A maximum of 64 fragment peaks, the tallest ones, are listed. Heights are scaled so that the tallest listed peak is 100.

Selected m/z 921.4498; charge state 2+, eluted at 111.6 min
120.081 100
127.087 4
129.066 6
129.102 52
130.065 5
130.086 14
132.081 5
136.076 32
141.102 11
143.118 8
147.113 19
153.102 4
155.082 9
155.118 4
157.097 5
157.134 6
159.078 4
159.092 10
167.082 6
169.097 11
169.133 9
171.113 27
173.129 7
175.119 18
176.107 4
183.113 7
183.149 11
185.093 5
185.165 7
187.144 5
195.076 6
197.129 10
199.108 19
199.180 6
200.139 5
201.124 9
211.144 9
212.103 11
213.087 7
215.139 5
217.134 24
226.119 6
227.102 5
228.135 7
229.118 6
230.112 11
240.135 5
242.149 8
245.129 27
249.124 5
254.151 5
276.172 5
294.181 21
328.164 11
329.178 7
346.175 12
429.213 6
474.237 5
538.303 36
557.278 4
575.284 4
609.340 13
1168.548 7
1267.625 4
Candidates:
  TPFTQVLDESDAPFFK, probability 99%
Monoisotopic mass: 1840.8883 Da
Matched intensity: 48%
Protein: Acetyl-coenzyme A synthetase (acs, A0A6A7RRR3)
Order taken from the database: T1-P2, T4-Q5, L7-D11, P13-F14
Peak labels:
147.113  y1
294.181  y2
538.303  y4
609.340  y5
1168.548  y10
1267.625  y11
199.108  b2
346.175  b3
575.284  b5
129.102  y1-H2O
130.086  y1-NH3
276.172  y2-H2O
328.164  b3-H2O
429.213  b4-H2O
557.278  b5-H2O
171.113  a2
474.237  int. PFTQ
120.081  immonium F

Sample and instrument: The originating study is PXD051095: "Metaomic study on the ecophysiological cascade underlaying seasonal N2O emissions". Bead-beating in TEAB/NaDOC/B-PER, TCA precipitation, urea, DTT/IAA, trypsin digestion, HLB SPE; nanoLC C18 150-min gradient on Q Exactive Plus, DDA top10 HCD. Experimental condition: organism: wastewater treatment plant microbial community; extract: total protein, tryptic peptides. The peptides result from digestion with trypsin. Peptides were fragmented with HCD and the spectra were recorded on Q Exactive Plus.